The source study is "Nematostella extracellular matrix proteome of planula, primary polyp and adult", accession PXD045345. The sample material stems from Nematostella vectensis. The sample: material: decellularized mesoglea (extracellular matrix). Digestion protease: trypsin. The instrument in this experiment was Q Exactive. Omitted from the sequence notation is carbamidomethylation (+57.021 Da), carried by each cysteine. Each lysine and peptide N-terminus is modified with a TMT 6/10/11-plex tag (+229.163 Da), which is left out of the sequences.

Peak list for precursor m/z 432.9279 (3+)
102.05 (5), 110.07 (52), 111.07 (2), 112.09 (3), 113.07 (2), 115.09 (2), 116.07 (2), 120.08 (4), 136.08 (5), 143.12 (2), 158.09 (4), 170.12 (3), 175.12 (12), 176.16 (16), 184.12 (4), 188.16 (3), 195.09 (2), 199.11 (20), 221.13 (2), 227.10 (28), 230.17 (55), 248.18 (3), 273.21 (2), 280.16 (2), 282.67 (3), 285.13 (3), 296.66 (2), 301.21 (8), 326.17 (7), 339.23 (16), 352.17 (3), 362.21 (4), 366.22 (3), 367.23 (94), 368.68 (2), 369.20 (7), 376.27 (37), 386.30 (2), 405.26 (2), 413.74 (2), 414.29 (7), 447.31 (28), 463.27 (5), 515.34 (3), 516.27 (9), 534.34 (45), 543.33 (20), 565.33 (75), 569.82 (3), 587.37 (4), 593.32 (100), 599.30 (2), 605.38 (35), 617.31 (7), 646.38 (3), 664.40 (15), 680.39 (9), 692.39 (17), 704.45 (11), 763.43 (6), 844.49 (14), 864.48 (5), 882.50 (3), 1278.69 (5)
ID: HPEVASAK (confident, 99%)
Mods: only the fixed ones
Chemical formula: C52[13C]8H99N13[15N]2O16
Calculated mass: 1295.7603 Da
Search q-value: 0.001
Ion assignments: 376.27 = y1, 447.31 = y2, 534.34 = y3, 605.38 = y4, 704.45 = y5, 367.23 = b1, 184.12 = b1++, 593.32 = b3, 692.39 = b4, 763.43 = b5, 587.37 = y4-H2O, 339.23 = a1, 565.33 = a3, 664.40 = a4, 199.11 = internal-PE-CO, 227.10 = internal-PE, 326.17 = internal-PEV, 102.05 = E immonium, 110.07 = H immonium, 230.17 = tag ion, 111.07 = H immonium M+1